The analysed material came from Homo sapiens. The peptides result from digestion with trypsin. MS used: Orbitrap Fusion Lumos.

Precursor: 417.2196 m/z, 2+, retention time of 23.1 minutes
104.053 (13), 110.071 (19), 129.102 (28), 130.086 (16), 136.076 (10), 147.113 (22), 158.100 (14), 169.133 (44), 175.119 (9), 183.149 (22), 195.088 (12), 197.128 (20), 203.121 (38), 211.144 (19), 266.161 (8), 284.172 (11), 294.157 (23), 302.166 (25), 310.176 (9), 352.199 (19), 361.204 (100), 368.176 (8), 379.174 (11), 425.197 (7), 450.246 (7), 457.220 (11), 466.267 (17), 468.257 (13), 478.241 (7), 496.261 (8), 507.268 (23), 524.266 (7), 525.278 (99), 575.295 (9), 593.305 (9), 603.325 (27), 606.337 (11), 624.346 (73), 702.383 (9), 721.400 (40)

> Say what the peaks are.
147.113 is y1 +K; 310.176 is y2 +Y; 466.267 is y4 +GV; 603.325 is y5 +H; 302.166 is y5^2; 368.176 is b3 +MVH; 425.197 is b4 +G; 524.266 is b5 +V; 129.102 is y1-H2O; 130.086 is y1-NH3; 203.121 is a2; 294.157 is internal VHG; 457.220 is internal HGVY; 104.053 is M immonium; 110.071 is H immonium; 136.076 is Y immonium

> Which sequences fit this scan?
MVHGVYK
Confidence: firm
Apparently also in the isolation window: LPVGPSHK (2+, m/z 417.74): 211.144 is b2; 284.172 is y2; 468.257 is y4; 525.278 is y5; 624.346 is y6; 721.400 is y7